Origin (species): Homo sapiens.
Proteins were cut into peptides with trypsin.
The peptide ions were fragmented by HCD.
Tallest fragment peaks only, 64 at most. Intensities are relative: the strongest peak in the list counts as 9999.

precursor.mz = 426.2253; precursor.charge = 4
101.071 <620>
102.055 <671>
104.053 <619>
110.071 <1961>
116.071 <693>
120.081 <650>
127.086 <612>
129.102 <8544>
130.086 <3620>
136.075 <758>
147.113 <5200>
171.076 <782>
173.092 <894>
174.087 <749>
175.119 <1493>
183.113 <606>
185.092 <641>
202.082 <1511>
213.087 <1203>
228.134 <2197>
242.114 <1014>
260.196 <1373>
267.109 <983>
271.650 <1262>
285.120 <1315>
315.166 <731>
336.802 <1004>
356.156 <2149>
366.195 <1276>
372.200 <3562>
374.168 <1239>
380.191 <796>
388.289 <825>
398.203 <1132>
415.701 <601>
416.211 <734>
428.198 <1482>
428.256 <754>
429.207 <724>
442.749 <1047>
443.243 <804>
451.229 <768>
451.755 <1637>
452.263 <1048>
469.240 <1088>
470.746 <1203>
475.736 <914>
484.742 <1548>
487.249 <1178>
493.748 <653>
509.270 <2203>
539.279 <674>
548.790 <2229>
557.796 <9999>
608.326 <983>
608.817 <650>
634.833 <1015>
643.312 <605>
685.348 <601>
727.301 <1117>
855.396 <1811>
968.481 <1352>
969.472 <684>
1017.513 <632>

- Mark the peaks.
  - y9 2+, 557.796
- y1-H2O, 129.102
- y1, 147.113
- y1-NH3, 130.086
- y9 3+, 372.200
- y9-H2O 2+, 548.790
- y8 2+, 509.270
- b2, 228.134
- y7 2+, 451.755
- int(NS), 202.082
- y2, 260.196
- int(NSTA), 374.168
- int(PD), 213.087
- b5, 487.249
- b4-H2O, 398.203
- int(PDQDRD), 727.301
- b5-H2O, 469.240
- y7-H2O 2+, 442.749
- y11-H2O 2+, 634.833
- y10 2+, 608.326
- int(TA), 173.092
- y3, 388.289
- y7-NH3 2+, 443.243
- int(NS-CO), 174.087
- b4, 416.211
- b3, 315.166
- int(PD-CO), 185.092
- imm(Q), 101.071
- b7, 685.348

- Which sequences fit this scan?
  INSTATPDQDRDKIK
Probability correct: 0.99

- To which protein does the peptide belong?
  STE20-like serine/threonine-protein kinase (SLK, Q9H2G2), residues 1092 to 1106.

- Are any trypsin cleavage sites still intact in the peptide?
  2, located after R11 and K13.